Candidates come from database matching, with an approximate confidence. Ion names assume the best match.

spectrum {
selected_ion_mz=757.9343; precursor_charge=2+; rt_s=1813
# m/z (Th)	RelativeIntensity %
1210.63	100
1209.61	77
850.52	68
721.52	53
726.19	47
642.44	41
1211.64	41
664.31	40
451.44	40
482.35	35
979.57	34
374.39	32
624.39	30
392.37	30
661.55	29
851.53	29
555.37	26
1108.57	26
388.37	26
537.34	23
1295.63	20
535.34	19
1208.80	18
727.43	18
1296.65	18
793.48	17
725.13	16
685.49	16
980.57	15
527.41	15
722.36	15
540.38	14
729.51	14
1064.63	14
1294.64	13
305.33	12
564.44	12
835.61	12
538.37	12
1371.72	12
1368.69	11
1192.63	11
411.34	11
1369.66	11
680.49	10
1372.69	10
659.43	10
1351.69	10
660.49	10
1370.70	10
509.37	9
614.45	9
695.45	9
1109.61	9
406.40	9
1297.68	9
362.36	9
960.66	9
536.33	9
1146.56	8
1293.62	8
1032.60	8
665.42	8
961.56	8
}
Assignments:
451.44: y1 +K[iTRAQ8plex]
564.44: y2 +L
661.55: y3 +P
960.66: y6 +SDP
392.37: b1 +[iTRAQ8plex]-S
555.37: b2 +Y
642.44: b3 +S
1064.63: b7
537.34: b2-H2O
624.39: b3-H2O
527.41: a2
614.45: a3
Best match: [iTRAQ8plex]-SYSDPPLK[iTRAQ8plex] 0.98
Mods: an iTRAQ 8-plex tag on the N-terminus and an iTRAQ 8-plex tag on K8
Monoisotopic mass: 1513.8602 Da
Explained intensity: 20%
Protein match: Heterogeneous nuclear ribonucleoprotein F (Hnrnpf, Q794E4)
Protein positions: 193-200
Neutral mass: 1513.854 Da
Residues the ladder does not order: D4-P5

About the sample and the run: Species sampled: Rattus rattus. Conditions of this sample: material: INS-1E insulinoma cells; strain: INS-1E. Proteolysis: trypsin. For these measurements the instrument was LTQ Orbitrap Velos and fragmentation was done by CID. Fragment m/z values are accurate only to about 0.5.